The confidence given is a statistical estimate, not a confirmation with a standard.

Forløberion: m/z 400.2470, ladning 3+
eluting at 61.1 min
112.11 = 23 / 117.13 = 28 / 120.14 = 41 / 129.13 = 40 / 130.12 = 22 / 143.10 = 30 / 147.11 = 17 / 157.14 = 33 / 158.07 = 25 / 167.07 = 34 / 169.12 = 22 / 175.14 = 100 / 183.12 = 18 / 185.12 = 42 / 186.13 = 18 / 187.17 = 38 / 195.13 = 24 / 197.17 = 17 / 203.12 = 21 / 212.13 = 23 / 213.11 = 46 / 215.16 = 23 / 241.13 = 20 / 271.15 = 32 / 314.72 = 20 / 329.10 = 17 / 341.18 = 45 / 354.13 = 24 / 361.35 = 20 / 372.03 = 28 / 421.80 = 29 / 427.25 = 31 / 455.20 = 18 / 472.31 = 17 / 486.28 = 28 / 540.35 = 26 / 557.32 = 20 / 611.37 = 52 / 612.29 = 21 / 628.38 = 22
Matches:
1) VQETIAIIRR: 0.98
Modifications: none | Molecular formula: C52H95N17O15 | Monoisotopic mass: 1197.7194 Da | Source protein: Valine--pyruvate aminotransferase (avtA, P09053) | Residues: 314-323 | Stretches of unproven order: V1-Q2, T4-I5, I7-R9
Peaks accounted for: 175.14 [y1] | 157.14 [y1-18] | 421.80 [y7(2+)] | 486.28 [y8(2+)] | 540.35 [y4-17] | 628.38 [y5] | 557.32 [y4] | 314.72 [y5(2+)] | 329.10 [a3]

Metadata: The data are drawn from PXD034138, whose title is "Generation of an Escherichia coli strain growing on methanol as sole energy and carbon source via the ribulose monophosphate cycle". Sample species: Escherichia coli. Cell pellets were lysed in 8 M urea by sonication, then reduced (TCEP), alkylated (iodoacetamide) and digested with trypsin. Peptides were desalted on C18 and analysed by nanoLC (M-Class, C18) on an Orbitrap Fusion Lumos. The sample: material: cells. Proteolysis: trypsin. Instrument = Orbitrap Fusion Lumos. Expect fragment mass errors of up to 0.5 m/z.